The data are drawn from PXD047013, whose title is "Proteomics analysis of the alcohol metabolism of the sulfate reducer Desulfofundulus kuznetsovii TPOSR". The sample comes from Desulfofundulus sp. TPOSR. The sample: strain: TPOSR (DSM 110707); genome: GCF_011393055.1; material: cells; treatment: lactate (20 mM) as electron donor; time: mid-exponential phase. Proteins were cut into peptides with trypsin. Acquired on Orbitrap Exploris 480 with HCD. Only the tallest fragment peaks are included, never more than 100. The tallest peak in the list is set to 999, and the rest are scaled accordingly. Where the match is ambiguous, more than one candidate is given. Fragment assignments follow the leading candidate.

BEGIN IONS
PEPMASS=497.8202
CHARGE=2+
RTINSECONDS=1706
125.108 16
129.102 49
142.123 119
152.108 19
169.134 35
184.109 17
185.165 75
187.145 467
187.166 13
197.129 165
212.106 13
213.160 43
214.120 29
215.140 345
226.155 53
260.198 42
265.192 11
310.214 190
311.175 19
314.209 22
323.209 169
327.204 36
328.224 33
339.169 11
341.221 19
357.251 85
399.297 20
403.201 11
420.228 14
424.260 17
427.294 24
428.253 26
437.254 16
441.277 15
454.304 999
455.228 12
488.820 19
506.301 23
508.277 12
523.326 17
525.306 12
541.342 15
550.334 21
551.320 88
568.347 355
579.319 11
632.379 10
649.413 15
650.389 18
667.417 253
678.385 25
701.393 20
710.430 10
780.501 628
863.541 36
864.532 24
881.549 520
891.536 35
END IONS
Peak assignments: 454.30 = y(4), 780.50 = y(7), 881.55 = y(8), 187.15 = a(2), 568.35 = y(5), 215.14 = b(2), 667.42 = y(6), 310.21 = b(3)-H2O, 323.21 = internal PPK, 197.13 = b(2)-H2O, 551.32 = y(5)-NH3, 357.25 = y(3), 185.17 = internal LV-CO, 226.16 = internal PK, 213.16 = internal LV, 260.20 = y(2), 327.20 = internal LVN, 863.54 = b(8), 328.22 = b(3), 214.12 = internal VN, 428.25 = internal TLVN, 427.29 = b(4), 314.21 = internal TLV, 399.30 = a(4), 311.18 = internal VNP, 488.82 = parent-H2O++, 650.39 = y(6)-NH3, 424.26 = internal LVNP, 523.33 = b(5)-H2O, 437.25 = internal NPPK, 541.34 = b(5), 441.28 = y(8)++
Proposed sequence: ITLVNPPKI (prob. 99%)
Chemical formula: C47H83N11O12
Precursor mass error: +3.6 ppm
Bond coverage: 8 of 8
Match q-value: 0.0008
Order not fixed by the main ion series: none